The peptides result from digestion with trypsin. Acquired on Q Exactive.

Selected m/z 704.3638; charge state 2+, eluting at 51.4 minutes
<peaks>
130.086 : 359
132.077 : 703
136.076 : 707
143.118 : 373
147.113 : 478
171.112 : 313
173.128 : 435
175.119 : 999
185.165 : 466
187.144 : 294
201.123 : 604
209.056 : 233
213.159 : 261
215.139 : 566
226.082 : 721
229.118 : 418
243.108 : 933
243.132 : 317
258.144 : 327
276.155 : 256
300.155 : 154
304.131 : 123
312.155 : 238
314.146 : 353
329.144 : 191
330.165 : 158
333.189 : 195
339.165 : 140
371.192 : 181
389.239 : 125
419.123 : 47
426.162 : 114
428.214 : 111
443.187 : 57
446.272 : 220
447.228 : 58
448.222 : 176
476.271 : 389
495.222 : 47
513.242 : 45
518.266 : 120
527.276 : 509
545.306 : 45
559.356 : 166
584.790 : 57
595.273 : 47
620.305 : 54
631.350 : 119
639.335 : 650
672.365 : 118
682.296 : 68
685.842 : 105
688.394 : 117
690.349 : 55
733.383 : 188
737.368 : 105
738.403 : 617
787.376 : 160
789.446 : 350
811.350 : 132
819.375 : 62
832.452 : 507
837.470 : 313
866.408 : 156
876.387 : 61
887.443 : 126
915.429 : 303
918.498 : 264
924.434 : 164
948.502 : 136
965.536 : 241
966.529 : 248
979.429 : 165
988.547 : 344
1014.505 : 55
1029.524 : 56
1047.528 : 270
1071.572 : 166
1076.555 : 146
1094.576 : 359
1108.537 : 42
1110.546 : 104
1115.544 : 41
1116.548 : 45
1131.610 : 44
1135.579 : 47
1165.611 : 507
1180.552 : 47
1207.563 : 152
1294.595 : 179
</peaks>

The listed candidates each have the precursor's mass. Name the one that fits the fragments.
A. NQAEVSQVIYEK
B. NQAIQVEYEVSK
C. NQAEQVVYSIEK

NQAEQVVYSIEK (C). Ion types: b and y; matched: 8 for A, 5 for B and 13 for C.

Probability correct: 0.99
Labelled peaks: y1 at 147.113; y2 at 276.155; y3 at 389.239; y4 at 476.271; y5 at 639.335; y6 at 738.403; y7 at 837.470; y8 at 965.536; y9 at 1094.576; y10 at 1165.611; b2 at 243.108; b3 at 314.146; b4 at 443.187; y1-NH3 at 130.086; y2-H2O at 258.144; y8-NH3 at 948.502; y9-H2O at 1076.555; b2-NH3 at 226.082; b4-NH3 at 426.162; b8-NH3 at 915.429; b10-NH3 at 1115.544; int(SIE-H2O) at 312.155; int(QAE) at 329.144; int(SIE) at 330.165; int(AEQV) at 428.214; Imm-Y at 136.076; b10-NH3 M+1 at 1116.548